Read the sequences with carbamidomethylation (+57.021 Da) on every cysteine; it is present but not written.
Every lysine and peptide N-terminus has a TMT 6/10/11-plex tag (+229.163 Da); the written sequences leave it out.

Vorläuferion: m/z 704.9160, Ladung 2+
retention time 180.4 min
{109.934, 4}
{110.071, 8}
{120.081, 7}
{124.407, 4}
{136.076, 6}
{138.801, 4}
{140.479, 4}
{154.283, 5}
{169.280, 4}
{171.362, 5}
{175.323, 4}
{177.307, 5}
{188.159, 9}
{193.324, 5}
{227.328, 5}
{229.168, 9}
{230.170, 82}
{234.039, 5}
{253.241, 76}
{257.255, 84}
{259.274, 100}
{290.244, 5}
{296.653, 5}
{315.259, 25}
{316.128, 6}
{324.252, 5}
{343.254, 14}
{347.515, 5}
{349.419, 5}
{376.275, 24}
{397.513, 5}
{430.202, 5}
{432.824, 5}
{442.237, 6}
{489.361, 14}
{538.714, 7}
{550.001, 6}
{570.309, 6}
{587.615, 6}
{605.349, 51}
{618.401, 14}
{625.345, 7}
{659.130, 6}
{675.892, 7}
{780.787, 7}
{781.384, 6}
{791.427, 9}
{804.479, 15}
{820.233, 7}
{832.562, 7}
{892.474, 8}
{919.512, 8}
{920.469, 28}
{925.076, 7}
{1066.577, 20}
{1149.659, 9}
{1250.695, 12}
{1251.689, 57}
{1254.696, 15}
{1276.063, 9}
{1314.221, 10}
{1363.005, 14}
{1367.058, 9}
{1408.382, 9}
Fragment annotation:
230.170 → cleaved tag
605.349 → b3+
920.469 → b5+
315.259 → a1+
376.275 → y1+
1066.577 → y6+
804.479 → y4+
343.254 → b1+
489.361 → y2+
618.401 → y3+
791.427 → b4+
919.512 → y5+
892.474 → a5+
120.081 → imm(F)
Ranking: {"IFDWELK": 0.99}
Modifications: only the fixed ones; Matched intensity: 34%; Backbone bonds with an ion: 6 of 6; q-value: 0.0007; Protein: Fibulin-1 (MGAL_10B031799, A0A8B6GX54); Location: 733-739; Organism: Mytilus galloprovincialis

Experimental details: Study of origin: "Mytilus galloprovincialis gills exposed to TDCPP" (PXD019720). Organism(s): Mytilus galloprovincialis. Conditions of this sample: run type: fraction series; material: gills; mixed conditions: control, solvent control (acetone) and TDCPP 10 µg/L at 7 and 28 days; extract: high pH reversed-phase peptide fraction; fraction: fraction 6. Digestion: trypsin. Spectra from LTQ Orbitrap Elite.